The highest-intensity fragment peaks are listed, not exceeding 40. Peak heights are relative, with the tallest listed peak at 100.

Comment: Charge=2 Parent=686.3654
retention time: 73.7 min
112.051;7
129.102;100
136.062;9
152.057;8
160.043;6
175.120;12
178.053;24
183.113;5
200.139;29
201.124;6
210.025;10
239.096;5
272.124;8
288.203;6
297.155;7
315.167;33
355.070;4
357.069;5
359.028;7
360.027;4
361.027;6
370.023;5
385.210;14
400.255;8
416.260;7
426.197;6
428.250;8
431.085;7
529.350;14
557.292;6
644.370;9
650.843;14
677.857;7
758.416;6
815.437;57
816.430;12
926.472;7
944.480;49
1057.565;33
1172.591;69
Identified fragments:
- y1, 175.120
- b2-NH3, 183.113
- b2, 200.139
- y2, 288.203
- b3-H2O, 297.155
- b3, 315.167
- a4, 400.255
- y3, 416.260
- b4, 428.250
- y4, 529.350
- b5, 557.292
- y5, 644.370
- y11++, 650.843
- p-NH3++, 677.857
- y6, 758.416
- y7, 815.437
- y8-H2O, 926.472
- y8, 944.480
- y9, 1057.565
- y10, 1172.591
Interpretation: AKDIEGNDIQLR (confidence 99%)
Formula: C57H98N18O21 | Error: +0.6 ppm | Matched intensity: 60% | Bond coverage: 11 of 11 | Residues whose order the peaks leave open: none

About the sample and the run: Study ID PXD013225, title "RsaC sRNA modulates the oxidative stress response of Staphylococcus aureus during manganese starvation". The sample derives from Staphylococcus aureus. Cytoplasmic protein extracts from cells grown 6 h, trypsin digestion, label-free spectral count nanoLC-MS/MS (TripleTOF 5600 or Q Exactive), in triplicate. Conditions of this sample: material: cytoplasmic proteins; method: label-free nanoLC-MS/MS. The proteins had been digested by trypsin.